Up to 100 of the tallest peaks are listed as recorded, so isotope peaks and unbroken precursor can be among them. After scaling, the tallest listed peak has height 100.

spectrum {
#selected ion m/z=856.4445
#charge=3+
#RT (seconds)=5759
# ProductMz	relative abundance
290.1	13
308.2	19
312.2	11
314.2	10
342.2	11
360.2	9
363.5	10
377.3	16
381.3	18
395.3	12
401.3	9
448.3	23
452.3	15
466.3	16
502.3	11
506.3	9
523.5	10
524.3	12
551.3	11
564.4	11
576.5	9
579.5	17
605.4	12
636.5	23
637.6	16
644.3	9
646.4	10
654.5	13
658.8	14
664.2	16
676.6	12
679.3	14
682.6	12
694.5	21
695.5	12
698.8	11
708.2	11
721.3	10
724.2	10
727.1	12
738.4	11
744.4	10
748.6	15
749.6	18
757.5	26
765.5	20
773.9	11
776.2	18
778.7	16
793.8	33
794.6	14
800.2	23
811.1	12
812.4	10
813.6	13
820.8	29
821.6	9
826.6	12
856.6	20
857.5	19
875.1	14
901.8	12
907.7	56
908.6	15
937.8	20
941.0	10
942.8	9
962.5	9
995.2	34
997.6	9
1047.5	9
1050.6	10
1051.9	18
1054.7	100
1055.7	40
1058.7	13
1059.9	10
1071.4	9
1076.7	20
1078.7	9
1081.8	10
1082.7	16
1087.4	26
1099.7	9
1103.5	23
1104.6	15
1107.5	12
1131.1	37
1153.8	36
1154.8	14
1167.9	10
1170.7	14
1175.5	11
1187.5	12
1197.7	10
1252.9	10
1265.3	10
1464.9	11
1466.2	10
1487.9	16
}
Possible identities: {"GIHSAIDASQTPDVVFASILAAFSK plus a sodium ion in place of a proton (+21.982 Da), site not determined": "high"}
Species: Ovis aries
Precursor neutral mass: 2566.312 Da
Peak labels: 308.2 (b3+) | 377.3 (b4-H2O+) | 381.3 (y3+) | 395.3 (b4+) | 452.3 (y4+) | 466.3 (b5+) | 506.3 (y5-NH3+) | 523.5 (y5+) | 579.5 (b6+) | 636.5 (y6+) | 694.5 (b7+) | 749.6 (y7+) | 757.5 (b15++) | 765.5 (b8+) | 907.7 (y9+) | 908.6 (y9+ M+1) | 937.8 (y18++) | 962.5 (b10-H2O+) | 995.2 (y19++) | 1051.9 (y20++) | 1054.7 (y10+) | 1055.7 (y10+ M+1) | 1058.7 (b21++) | 1087.4 (y21++) | 1153.8 (y11+) | 1154.8 (y11+ M+1) | 1167.9 (b23++) | 1252.9 (y12+)

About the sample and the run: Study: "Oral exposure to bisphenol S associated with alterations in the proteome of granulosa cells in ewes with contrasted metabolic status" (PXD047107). The sample comes from Ovis aries. Digestion: trypsin. Mass spectrometer used: LTQ Orbitrap Velos. Expect fragment mass errors of up to 0.5 m/z.